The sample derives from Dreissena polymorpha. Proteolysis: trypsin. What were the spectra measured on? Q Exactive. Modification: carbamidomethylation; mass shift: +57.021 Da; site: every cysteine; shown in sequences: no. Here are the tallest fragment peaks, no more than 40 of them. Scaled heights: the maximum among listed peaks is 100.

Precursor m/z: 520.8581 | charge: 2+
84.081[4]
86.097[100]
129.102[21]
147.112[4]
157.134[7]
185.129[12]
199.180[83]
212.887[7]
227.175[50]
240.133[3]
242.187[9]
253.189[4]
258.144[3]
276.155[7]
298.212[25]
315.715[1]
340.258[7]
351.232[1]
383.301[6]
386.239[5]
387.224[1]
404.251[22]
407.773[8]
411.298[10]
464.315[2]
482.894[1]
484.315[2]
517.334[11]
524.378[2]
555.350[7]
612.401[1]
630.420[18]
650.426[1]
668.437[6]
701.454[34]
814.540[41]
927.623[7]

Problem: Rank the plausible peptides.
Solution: LLLALIKEK
Confidence in the match: almost certain, 99%

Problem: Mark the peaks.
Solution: 84.081 = immonium K-17; 86.097 = immonium L/I; 129.102 = y1-18; 147.112 = y1; 157.134 = int(LA-28); 185.129 = int(LA); 199.180 = a2; 227.175 = b2; 242.187 = int(IK); 258.144 = y2-18; 276.155 = y2; 298.212 = int(LLA); 315.715 = y5(2+); 340.258 = b3; 351.232 = y6(2+); 383.301 = a4; 386.239 = y3-18; 387.224 = y3-17; 404.251 = y3; 407.773 = y7(2+); 411.298 = b4; 464.315 = y8(2+); 484.315 = int(LIKE); 517.334 = y4; 524.378 = b5; 612.401 = y5-18; 630.420 = y5; 701.454 = y6; 814.540 = y7; 927.623 = y8

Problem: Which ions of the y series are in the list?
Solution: y1, y2, y3, y4, y5, y6, y7 and y8.

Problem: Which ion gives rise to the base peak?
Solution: What appears at m/z 86.097 is immonium L/I, namely the immonium ion of leucine or isoleucine.

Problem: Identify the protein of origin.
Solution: Annexin (DPMN_098065, A0A9D4R6A9), residues 320 to 328 (not unique: other genes encoding it, 1).